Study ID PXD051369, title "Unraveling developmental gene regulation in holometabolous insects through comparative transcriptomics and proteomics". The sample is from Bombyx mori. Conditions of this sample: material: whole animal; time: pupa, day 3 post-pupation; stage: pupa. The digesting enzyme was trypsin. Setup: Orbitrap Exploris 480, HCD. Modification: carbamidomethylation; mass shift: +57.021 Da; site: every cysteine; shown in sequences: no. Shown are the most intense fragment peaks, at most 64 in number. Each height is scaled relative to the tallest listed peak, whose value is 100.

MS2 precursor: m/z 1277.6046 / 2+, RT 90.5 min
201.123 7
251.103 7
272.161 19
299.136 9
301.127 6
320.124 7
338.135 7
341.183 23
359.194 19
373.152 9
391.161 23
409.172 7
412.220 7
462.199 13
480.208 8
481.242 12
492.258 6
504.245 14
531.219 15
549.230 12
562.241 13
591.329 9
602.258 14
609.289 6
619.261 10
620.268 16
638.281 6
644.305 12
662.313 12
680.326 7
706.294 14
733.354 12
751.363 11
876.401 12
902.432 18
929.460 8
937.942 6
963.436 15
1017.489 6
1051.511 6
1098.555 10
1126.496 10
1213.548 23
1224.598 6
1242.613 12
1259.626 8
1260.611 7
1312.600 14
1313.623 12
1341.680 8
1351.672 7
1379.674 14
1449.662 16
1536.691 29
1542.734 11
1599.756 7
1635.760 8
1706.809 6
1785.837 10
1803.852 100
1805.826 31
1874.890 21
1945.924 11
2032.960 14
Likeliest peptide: SAISYSAAPAVSHVSYSGLSGHYGW
Estimated confidence: secure
Calculated monoisotopic mass: 2553.1925 Da
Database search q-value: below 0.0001
Neutral mass: 2553.195 Da
Interpreted peaks: 201.123 int IS; 251.103 int SY; 272.161 b3+; 320.124 int SYS-H2O; 338.135 int SYS; 341.183 b4-H2O+; 359.194 b4+; 409.172 int SYSA; 492.258 int PAVSH; 504.245 b5-H2O+; 562.241 y4+; 591.329 int PAVSHV; 609.289 b6+; 619.261 y5+; 662.313 b7-H2O+; 680.326 b7+; 706.294 y6+; 733.354 b8-H2O+; 751.363 b8+; 876.401 y8+; 902.432 y17++; 937.942 y18++; 963.436 y9+; 1126.496 y10+; 1224.598 b13-H2O+; 1242.613 b13+; 1312.600 y12+; 1341.680 b14+; 1449.662 y13+; 1536.691 y14+; 1635.760 y15+; 1706.809 y16+; 1785.837 y17-H2O+; 1803.852 y17+; 1874.890 y18+; 1945.924 y19+; 2032.960 y20+